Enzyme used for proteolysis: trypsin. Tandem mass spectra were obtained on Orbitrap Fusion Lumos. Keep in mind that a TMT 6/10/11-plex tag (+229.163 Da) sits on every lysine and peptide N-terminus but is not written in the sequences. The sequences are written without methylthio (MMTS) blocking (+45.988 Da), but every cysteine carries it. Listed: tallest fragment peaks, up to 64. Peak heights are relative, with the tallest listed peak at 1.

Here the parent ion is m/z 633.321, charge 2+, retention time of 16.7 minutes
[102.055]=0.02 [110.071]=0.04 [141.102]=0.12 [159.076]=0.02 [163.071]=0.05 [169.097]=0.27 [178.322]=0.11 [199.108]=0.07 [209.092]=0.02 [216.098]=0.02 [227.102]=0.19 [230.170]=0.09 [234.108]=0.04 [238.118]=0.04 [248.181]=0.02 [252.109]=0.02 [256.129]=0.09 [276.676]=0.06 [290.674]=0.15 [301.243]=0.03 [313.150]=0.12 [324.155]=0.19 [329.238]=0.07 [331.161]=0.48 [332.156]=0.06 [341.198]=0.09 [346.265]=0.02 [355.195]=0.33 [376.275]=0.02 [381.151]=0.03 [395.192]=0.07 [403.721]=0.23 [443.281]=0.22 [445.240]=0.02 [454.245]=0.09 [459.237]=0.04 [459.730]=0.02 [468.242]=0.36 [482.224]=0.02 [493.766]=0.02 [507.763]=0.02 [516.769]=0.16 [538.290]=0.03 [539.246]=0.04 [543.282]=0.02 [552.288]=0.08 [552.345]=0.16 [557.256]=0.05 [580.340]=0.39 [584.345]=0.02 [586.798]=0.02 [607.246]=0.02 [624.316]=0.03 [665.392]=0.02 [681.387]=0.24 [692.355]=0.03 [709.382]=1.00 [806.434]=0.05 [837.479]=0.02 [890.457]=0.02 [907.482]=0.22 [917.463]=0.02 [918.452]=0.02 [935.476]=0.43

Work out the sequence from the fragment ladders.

The 2+ precursor ion, m/z 633.321, has neutral mass 1264.627 Da.

From a start of water plus a proton (19.018), the y ions read from the C-terminal end:
y2 163.071: +144.053 = a gap that could be G + S
y3 234.108: +71.037 = A
y4 331.161: +97.053 = P
y6 557.256: +226.095 = a gap that could be E + P
Delta mass, final y ion to intact peptide (MH+): 708.38 = a gap, left open

b ions in order from the N-terminus, measured from a proton (1.007):
b1 329.238: +328.231 = V with the terminal +229.16
b2 443.281: +114.043 = N
b3 580.340: +137.059 = H
b4 709.382: +129.042 = E
b5 806.434: +97.052 = P
b6 935.476: +129.042 = E

Together the steps give VNHEPEPA<gap 144.053>, with each open stretch written as its mass.

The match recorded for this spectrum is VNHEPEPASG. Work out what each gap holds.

SG accounts for the 144.053 gap (calc. 144.053).
Calculated mass 1264.625 Da; observed 1264.627 Da.

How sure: 99%
Fragment ions:
102.055 → E immonium
110.071 → H immonium
141.102 → int(PA-CO)
159.076 → int(AS)
163.071 → y2+
169.097 → int(PA)
199.108 → int(EP-CO)
209.092 → int(EP-H2O)
216.098 → y3-H2O+
227.102 → int(EP)
230.170 → whole tag
234.108 → y3+
238.118 → int(PAS-H2O)
252.109 → int(NH)
256.129 → int(PAS)
301.243 → a1+
313.150 → y4-H2O+
324.155 → int(PEP)
329.238 → b1+
331.161 → y4+
381.151 → int(NHE)
395.192 → int(PEPA)
403.721 → b5++
443.281 → b2+
459.237 → b6-H2O++
459.730 → b6-NH3++
468.242 → b6++
482.224 → int(PEPAS)
507.763 → b7-H2O++
516.769 → b7++
539.246 → y6-H2O+
543.282 → b8-H2O++
552.288 → b8++
552.345 → a3+
557.256 → y6+
580.340 → b3+
586.798 → b9-H2O++
624.316 → precursor-H2O++
681.387 → a4+
692.355 → b4-NH3+
709.382 → b4+
806.434 → b5+
907.482 → a6+
917.463 → b6-H2O+
918.452 → b6-NH3+
935.476 → b6+